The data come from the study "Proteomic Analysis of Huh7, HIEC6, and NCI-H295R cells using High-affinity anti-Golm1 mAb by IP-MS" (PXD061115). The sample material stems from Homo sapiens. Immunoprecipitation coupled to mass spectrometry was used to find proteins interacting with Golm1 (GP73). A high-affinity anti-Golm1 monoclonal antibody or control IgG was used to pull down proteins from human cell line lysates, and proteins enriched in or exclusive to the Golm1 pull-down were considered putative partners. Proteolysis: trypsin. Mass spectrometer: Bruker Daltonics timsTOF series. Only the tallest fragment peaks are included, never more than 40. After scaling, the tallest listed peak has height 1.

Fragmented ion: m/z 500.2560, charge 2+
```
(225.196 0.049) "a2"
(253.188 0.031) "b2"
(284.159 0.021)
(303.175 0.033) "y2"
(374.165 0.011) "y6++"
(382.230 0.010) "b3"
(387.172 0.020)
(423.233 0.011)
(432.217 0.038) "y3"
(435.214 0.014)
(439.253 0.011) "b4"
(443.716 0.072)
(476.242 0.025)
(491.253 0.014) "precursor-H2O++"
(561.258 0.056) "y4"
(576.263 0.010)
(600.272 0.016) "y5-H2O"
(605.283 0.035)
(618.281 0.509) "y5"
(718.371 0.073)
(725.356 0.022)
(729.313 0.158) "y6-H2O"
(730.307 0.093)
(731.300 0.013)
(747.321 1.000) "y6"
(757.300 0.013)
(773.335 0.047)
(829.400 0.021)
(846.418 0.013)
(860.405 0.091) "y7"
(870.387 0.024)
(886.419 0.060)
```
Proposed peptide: (+26)-LLEGEEQR 75%; or anything else 25%
Observed mass: 998.497 Da